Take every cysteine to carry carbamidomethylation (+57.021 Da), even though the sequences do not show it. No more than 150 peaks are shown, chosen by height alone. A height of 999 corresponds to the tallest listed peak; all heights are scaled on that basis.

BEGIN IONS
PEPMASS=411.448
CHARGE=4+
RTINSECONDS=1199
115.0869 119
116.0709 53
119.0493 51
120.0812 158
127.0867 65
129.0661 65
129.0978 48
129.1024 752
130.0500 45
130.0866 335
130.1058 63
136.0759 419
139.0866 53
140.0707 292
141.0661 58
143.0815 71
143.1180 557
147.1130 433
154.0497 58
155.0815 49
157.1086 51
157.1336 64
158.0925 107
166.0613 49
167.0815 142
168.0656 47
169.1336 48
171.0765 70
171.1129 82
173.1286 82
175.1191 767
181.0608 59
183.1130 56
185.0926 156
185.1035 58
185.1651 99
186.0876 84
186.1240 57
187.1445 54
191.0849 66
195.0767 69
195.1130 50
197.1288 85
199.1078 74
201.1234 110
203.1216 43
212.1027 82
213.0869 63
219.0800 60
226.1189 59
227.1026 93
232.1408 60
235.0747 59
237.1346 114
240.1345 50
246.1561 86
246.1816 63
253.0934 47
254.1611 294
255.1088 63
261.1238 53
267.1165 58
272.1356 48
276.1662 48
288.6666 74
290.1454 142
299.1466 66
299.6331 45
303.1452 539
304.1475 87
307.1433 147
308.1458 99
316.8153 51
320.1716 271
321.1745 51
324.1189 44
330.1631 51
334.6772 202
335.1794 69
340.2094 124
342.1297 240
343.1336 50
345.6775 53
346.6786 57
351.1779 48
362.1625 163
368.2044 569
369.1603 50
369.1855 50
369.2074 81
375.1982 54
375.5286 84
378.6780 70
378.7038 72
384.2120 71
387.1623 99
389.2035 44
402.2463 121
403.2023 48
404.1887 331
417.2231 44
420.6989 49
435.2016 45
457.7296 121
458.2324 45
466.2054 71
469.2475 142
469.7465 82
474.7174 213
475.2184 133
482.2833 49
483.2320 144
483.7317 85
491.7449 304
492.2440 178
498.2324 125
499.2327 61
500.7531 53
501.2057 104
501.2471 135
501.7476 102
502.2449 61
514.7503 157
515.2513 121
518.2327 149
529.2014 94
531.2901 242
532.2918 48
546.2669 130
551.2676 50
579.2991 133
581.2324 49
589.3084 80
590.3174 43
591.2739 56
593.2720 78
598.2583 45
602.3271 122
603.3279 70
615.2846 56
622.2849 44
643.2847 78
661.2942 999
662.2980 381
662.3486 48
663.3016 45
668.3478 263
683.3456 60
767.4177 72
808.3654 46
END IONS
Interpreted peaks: imm Y = 136.0759, y1-H2O+ = 157.1086, y1-NH3+ = 158.0925, y1+ = 175.1191, y2-H2O+ = 272.1356, y2+ = 290.1454, y5-NH3++ = 299.6331, b2-NH3+ = 303.1452, b2-NH3+ isotope = 304.1475, b2+ = 320.1716, b2+ isotope = 321.1745, internal PED-H2O = 324.1189, internal PED = 342.1297, internal PED isotope = 343.1336, internal PRN = 368.2044, internal DPR = 369.1855, internal PRN isotope = 369.2074, y3-NH3+ = 387.1623, y3+ = 404.1887, b3+ = 417.2231, b7++ = 457.7296, b7++ isotope = 458.2324, y8-NH3++ = 483.2320, y8-NH3++ isotope = 483.7317, y8++ = 491.7449, y8++ isotope = 492.2440, internal RPED = 498.2324, internal RPED isotope = 499.2327, y4-NH3+ = 501.2057, b8++ = 514.7503, b8++ isotope = 515.2513, y4+ = 518.2327, b4+ = 546.2669, internal PRNPN = 579.2991, y5-NH3+ = 598.2583, y5+ = 615.2846, b5-H2O+ = 643.2847, b5+ = 661.2942, b5+ isotope = 662.2980, b5+ 2nd isotope = 663.3016
Top hit: YRPEDPRNPNNDR (99%)
Modified residues: none | Chemical formula: C67H103N25O24 | Theoretical neutral mass: 1641.7608 Da | Bond coverage: 10 of 12 | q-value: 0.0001 | Protein: Transketolase (TKT, A0A671VZ43) | Protein positions: 58-70 | Neutral mass: 1641.763 Da | Residues whose order the peaks leave open: Y1-R2, P6-R7
Another precursor seems to contribute: ETSM(ox)VHELNR/3 at m/z 411.20, with y3+ = 402.2463, y4+ = 531.2901, y5+ = 668.3478, y6+ = 767.4177

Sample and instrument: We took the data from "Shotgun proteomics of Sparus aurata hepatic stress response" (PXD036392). Sample species: Sparus aurata. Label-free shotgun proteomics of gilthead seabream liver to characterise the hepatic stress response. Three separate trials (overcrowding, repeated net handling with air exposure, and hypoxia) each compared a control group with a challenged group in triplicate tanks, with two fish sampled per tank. The sample: material: liver; trial: overcrowding; time: 54 days. The proteins underwent trypsin digestion. The instrument was Q Exactive.